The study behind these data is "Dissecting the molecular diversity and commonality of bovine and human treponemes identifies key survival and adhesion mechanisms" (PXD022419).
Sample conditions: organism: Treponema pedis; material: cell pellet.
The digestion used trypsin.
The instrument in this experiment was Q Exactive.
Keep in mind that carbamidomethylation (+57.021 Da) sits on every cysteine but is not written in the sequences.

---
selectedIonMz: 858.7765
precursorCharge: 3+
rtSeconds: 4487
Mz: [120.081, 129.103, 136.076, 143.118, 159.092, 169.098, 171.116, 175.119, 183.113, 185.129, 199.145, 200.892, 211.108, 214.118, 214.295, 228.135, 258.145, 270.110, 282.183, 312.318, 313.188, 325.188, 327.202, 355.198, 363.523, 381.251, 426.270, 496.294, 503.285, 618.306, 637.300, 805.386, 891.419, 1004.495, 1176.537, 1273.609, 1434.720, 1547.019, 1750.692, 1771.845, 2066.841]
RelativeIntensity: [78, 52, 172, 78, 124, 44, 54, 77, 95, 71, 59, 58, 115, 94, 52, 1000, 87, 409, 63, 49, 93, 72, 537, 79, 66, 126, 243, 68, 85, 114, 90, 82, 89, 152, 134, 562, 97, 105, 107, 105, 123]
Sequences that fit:
- LNVVVLDGYTLNPGDLSWDNLEK	90%
Modifications: none
Chemical formula: C116H180N28O38
Monoisotopic mass: 2573.3013 Da
Intensity explained: 72%
Bond coverage: 9 of 22
Protein match: Glycerate dehydrogenase (hprA, S5ZVB5)
Position in protein: 5-27
Neutral mass: 2573.308 Da
Annotation: 129.103 y1-H2O, 136.076 imm. Y, 159.092 imm. W, 199.145 int. VV, 211.108 b2-NH3, 214.118 int. NV, 228.135 b2, 258.145 y2-H2O, 270.110 int. PGD, 313.188 int. NVV, 325.188 int. LNP, 327.202 b3, 426.270 b4, 503.285 y4, 618.306 y5, 637.300 y11^2, 891.419 y7, 1004.495 y8, 1176.537 y10, 1273.609 y11